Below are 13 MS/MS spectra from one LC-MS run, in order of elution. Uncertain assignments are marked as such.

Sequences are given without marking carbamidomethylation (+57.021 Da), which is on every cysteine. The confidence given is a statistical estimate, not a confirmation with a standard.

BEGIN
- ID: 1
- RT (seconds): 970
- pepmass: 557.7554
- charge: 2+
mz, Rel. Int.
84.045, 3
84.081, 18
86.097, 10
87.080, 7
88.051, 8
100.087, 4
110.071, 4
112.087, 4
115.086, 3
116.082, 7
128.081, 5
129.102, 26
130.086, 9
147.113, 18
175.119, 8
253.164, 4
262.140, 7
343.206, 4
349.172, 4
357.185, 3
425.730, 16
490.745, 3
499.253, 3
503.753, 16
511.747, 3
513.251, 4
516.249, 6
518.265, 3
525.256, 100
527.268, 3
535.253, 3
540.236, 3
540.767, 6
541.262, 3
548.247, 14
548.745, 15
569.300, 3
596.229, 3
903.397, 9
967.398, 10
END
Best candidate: LRTM[Oxidation]SCSDK with an M+1 precursor
Match confidence: 99%
Next best: none
Peak labels: 84.08 -> imm K-NH3 | 86.10 -> imm L/I | 112.09 -> imm R-NH3 | 129.10 -> y(1)-H2O | 130.09 -> y(1)-NH3 | 147.11 -> y(1) | 253.16 -> b(2)-NH3 | 262.14 -> y(2) | 349.17 -> y(3) | 525.26 -> p-CH4SO²⁺ | 548.25 -> p-H2O²⁺ | 548.75 -> p-NH3²⁺ | 596.23 -> y(5) | 903.40 -> b(8)-CH4SO | 967.40 -> b(8)

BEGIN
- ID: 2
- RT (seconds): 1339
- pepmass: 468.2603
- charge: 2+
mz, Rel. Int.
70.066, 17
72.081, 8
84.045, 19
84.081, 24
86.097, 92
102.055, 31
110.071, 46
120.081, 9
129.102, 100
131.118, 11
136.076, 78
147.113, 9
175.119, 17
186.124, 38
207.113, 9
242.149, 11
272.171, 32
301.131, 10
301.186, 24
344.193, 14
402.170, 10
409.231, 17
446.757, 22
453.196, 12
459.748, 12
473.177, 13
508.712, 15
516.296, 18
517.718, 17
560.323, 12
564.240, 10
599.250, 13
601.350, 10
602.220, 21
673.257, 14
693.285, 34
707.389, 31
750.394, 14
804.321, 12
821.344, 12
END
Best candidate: unidentified

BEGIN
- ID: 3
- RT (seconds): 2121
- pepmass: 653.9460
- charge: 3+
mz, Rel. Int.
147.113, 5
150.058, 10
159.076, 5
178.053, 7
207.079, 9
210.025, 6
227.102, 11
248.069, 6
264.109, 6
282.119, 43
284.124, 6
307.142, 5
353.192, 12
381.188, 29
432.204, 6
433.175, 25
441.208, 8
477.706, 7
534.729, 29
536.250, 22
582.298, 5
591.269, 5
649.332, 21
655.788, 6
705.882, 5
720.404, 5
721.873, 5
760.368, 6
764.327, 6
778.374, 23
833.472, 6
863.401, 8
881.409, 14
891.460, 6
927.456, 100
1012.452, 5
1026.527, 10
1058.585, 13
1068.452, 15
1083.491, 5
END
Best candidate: ALHGEATNSMASDNQPEGM
Match confidence: 90%
Next best: none
Peak labels: 150.06 -> y(1) | 207.08 -> y(2) | 432.20 -> b(9)-H2O²⁺ | 433.18 -> y(4) | 441.21 -> b(9)²⁺ | 764.33 -> b(15)²⁺ | 863.40 -> b(9)-H2O | 881.41 -> b(9) | 1012.45 -> b(10) | 1083.49 -> b(11)

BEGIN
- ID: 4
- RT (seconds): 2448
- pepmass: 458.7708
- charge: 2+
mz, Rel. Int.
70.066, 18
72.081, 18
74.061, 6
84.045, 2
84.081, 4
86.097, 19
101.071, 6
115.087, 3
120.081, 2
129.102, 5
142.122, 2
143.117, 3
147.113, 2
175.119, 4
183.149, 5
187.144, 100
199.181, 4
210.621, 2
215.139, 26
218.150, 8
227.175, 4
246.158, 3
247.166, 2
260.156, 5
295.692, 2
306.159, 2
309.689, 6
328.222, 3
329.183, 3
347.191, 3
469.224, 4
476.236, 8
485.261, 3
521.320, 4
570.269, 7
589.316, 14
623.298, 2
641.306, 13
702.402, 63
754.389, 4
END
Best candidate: TILLEEAK
Match confidence: 99%
Next best: none
Peak labels: 74.06 -> a(1) | 84.05 -> imm E-H2O | 84.08 -> imm K-NH3 | 86.10 -> imm L/I | 129.10 -> y(1)-H2O | 147.11 -> y(1) | 187.14 -> a(2) | 199.18 -> int(IL-CO) | 215.14 -> b(2) | 218.15 -> y(2) | 227.18 -> int(IL) | 328.22 -> b(3) | 329.18 -> y(3)-H2O | 347.19 -> y(3) | 476.24 -> y(4) | 485.26 -> int(LLEE) | 589.32 -> y(5) | 702.40 -> y(6)

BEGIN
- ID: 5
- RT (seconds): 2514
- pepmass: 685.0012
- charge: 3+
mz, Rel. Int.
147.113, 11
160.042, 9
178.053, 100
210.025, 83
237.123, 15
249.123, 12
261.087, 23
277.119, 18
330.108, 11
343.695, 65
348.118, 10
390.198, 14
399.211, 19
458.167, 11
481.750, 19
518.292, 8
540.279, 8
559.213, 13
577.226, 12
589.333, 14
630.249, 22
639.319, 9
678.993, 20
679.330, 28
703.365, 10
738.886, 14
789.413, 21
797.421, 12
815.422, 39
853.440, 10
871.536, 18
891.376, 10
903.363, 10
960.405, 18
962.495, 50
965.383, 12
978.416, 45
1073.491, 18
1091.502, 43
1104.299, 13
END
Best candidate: YN[Ammonia-loss]SQTAKDSIFEPAKGGEK
Match confidence: 70%
Next best: none
Peak labels: 147.11 -> y(1) | 249.12 -> int(FE-CO) | 261.09 -> b(2) | 277.12 -> int(FE) | 330.11 -> b(3)-H2O | 343.70 -> y(7)²⁺ | 348.12 -> b(3) | 390.20 -> y(4) | 399.21 -> y(8)-H2O²⁺ | 458.17 -> b(4)-H2O | 481.75 -> y(9)²⁺ | 518.29 -> y(5) | 540.28 -> int(PAKGGE) | 559.21 -> b(5)-H2O | 577.23 -> b(5) | 589.33 -> y(6) | 630.25 -> b(6)-H2O | 639.32 -> y(12)²⁺ | 678.99 -> p-H2O³⁺ | 679.33 -> p-NH3³⁺ | 703.37 -> y(13)²⁺ | 738.89 -> y(14)²⁺ | 789.41 -> y(15)²⁺ | 797.42 -> y(8)-H2O | 815.42 -> y(8) | 853.44 -> y(16)²⁺ | 891.38 -> b(8) | 960.41 -> b(9)-H2O | 962.50 -> y(9) | 978.42 -> b(9) | 1073.49 -> b(10)-H2O | 1091.50 -> b(10)

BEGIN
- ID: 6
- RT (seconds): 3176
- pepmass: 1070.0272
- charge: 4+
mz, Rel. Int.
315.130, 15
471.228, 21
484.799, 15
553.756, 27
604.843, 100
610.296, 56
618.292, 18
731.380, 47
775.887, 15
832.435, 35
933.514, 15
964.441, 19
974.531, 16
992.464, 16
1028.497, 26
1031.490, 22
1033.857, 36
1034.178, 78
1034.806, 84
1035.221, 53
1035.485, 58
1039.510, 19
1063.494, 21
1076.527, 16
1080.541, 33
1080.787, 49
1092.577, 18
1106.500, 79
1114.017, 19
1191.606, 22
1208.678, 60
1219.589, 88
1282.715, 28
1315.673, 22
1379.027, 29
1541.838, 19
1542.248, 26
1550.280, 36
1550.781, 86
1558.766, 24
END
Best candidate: no peptide assigned

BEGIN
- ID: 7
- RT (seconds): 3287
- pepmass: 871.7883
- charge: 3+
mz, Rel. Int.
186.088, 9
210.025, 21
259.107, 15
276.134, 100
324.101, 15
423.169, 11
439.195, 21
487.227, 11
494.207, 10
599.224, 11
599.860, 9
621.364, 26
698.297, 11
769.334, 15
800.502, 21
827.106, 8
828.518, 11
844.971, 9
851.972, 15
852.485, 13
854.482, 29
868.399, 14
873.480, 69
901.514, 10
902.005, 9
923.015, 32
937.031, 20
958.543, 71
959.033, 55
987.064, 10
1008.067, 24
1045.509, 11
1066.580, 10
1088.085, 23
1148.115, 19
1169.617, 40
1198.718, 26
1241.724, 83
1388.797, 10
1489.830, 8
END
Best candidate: FQYCVAVGAQTFPSVSAPSK[Carbamyl]KVAK
Match confidence: 20%
Next best: FQYCVAVGAQTFPSVSAPSKK[Carbamyl]VAK, 15%
Peak labels (first sequence): 259.11 -> b(2)-NH3 | 276.13 -> b(2) | 324.10 -> int(YC) | 423.17 -> int(YCV) | 439.20 -> b(3) | 494.21 -> int(YCVA) | 599.22 -> b(4) | 621.36 -> y(12)²⁺ | 698.30 -> b(5) | 769.33 -> b(6) | 800.50 -> y(7) | 844.97 -> y(16)²⁺ | 868.40 -> b(7) | 873.48 -> y(17)²⁺ | 923.02 -> y(18)²⁺ | 958.54 -> y(19)²⁺ | 1008.07 -> y(20)²⁺ | 1088.09 -> y(21)²⁺ | 1169.62 -> y(22)²⁺ | 1241.72 -> y(12) | 1388.80 -> y(13) | 1489.83 -> y(14)

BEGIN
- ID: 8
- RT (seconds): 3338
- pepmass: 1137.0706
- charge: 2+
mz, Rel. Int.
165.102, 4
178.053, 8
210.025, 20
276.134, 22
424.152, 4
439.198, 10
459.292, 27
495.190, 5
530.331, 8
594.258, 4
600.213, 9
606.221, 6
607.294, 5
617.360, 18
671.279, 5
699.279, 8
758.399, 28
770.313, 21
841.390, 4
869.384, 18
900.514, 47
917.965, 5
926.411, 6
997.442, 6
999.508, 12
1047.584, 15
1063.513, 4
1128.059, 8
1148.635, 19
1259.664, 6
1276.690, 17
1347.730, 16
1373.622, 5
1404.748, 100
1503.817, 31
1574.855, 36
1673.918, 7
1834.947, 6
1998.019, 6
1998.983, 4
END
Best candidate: unknown

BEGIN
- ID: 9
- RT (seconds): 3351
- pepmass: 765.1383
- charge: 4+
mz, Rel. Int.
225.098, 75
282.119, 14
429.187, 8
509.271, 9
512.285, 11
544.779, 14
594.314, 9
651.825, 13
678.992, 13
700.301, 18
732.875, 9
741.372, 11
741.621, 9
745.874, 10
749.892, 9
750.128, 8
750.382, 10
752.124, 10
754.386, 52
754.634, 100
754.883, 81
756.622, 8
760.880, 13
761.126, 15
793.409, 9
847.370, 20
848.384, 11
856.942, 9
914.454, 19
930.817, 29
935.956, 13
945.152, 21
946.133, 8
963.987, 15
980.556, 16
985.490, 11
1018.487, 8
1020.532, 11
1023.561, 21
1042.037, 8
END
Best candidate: SHGFAAEFKLVDQSGPPHEPK[Carbamyl]FVYQAK
Match confidence: 35%
Next best: none
Peak labels: 225.10 -> b(2) | 282.12 -> b(3) | 429.19 -> b(4) | 509.27 -> y(4) | 512.29 -> y(8)²⁺ | 544.78 -> b(10)²⁺ | 594.31 -> b(11)²⁺ | 651.83 -> b(12)²⁺ | 678.99 -> b(19)³⁺ | 700.30 -> b(7) | 760.88 -> p-NH3⁴⁺ | 761.13 -> p-NH3⁴⁺ iso1 | 847.37 -> b(8) | 935.96 -> y(16)²⁺ | 945.15 -> y(25)³⁺ | 985.49 -> y(17)²⁺ | 1023.56 -> y(8) | 1042.04 -> y(18)²⁺

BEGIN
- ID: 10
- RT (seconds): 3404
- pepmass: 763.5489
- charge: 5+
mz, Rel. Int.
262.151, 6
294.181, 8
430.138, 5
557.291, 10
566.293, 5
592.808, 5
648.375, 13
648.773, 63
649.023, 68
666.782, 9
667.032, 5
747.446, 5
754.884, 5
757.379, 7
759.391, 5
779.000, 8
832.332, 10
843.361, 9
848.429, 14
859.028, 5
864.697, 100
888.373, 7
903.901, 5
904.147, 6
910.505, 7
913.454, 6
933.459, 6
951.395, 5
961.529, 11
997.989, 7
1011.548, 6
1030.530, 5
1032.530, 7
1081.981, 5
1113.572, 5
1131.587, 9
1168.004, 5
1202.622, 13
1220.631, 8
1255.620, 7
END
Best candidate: TVSFHLYISTAPCGDGALFDKSCSDRAM[Oxidation]ESTESR with an M+2 precursor
Match confidence: 60%
Next best: none
Peak labels: 262.15 -> y(2) | 430.14 -> int(PCGD) | 566.29 -> b(10)-H2O²⁺ | 779.00 -> y(21)³⁺ | 848.43 -> b(7) | 864.70 -> y(23)³⁺ | 888.37 -> y(24)³⁺ | 1030.53 -> b(9)-H2O | 1081.98 -> y(19)²⁺ | 1131.59 -> b(10)-H2O | 1168.00 -> y(21)²⁺ | 1202.62 -> b(11)-H2O | 1220.63 -> b(11)

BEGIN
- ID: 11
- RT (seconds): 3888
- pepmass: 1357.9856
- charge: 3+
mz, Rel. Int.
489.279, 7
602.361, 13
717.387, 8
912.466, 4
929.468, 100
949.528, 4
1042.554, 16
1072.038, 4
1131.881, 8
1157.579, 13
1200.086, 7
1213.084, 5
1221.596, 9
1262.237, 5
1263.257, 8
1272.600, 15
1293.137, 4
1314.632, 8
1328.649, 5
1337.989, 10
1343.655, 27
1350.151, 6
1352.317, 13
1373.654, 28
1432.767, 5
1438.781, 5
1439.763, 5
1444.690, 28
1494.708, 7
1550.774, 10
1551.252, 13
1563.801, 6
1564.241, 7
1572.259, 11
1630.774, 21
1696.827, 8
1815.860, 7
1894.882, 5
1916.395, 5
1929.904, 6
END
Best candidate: LKPPVHYNGPSK[Carbamyl]AGYVDFENGQWATDDIPDDLNSIR
Match confidence: 30%
Next best: none
Peak labels: 489.28 -> y(4) | 602.36 -> y(5) | 717.39 -> y(6) | 929.47 -> y(8) | 949.53 -> b(8) | 1042.55 -> y(9) | 1072.04 -> b(19)²⁺ | 1157.58 -> y(10) | 1213.08 -> b(22)-NH3²⁺ | 1221.60 -> b(22)²⁺ | 1272.60 -> y(11) | 1314.63 -> b(23)²⁺ | 1350.15 -> b(24)²⁺ | 1352.32 -> p-NH3³⁺ | 1373.65 -> y(12) | 1432.77 -> b(13) | 1444.69 -> y(13) | 1572.26 -> b(28)²⁺ | 1630.77 -> y(14) | 1815.86 -> y(16) | 1929.90 -> y(17)

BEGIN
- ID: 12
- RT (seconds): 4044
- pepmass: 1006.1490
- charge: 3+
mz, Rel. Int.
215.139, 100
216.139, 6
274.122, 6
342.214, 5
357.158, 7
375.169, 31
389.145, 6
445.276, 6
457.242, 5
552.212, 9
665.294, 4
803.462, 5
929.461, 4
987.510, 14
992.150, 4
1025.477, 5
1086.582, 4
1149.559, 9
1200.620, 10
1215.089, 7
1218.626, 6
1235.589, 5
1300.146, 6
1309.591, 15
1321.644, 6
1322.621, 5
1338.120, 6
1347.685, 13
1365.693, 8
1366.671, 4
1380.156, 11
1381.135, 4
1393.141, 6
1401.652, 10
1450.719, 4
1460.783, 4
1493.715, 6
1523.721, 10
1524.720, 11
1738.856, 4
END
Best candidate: GLK[Carbamyl]DMGYGNWISKPQEEKNFYLCPV
Match confidence: 25%
Next best: [Carbamyl]-GLKDMGYGNWISKPQEEKNFYLCPV, 10%
Peak labels (first sequence): 215.14 -> y(2) | 274.12 -> int(LC) | 342.21 -> b(3) | 357.16 -> y(3)-H2O | 375.17 -> y(3) | 457.24 -> b(4) | 1215.09 -> y(20)²⁺ | 1321.64 -> b(22)²⁺ | 1338.12 -> y(22)²⁺ | 1393.14 -> b(23)-NH3²⁺ | 1401.65 -> b(23)²⁺ | 1493.72 -> b(13) | 1523.72 -> y(12) | 1524.72 -> y(12) iso1 | 1738.86 -> y(14)

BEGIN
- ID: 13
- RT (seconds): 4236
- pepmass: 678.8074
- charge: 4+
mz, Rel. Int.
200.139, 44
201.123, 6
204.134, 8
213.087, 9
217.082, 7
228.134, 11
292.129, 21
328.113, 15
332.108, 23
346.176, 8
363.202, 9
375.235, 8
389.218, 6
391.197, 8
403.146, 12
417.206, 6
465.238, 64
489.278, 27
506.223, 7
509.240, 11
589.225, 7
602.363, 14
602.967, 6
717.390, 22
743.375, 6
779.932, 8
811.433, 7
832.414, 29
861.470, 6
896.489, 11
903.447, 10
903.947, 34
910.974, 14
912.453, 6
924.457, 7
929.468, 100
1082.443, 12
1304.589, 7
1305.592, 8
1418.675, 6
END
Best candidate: AGYVDFEN[Deamidated]GQWATDDIPDDLNSIR
Match confidence: 80%
Next best: none
Peak labels: 200.14 -> int(LN-CO) | 201.12 -> int(SI) | 213.09 -> int(PD) | 217.08 -> int(TD) | 228.13 -> int(LN) | 292.13 -> b(3) | 328.11 -> int(PDD) | 332.11 -> int(TDD) | 363.20 -> a(4) | 375.24 -> y(3) | 391.20 -> b(4) | 403.15 -> int(ATDD) | 465.24 -> y(8)²⁺ | 489.28 -> y(4) | 506.22 -> b(5) | 602.36 -> y(5) | 717.39 -> y(6) | 832.41 -> y(7) | 929.47 -> y(8) | 1082.44 -> b(10)

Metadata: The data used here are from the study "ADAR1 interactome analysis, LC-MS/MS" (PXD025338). Species: Homo sapiens. The sample: strain: HEK-293T; material: cells. Digested with trypsin. Instrument: Q Exactive (fragmentation by HCD).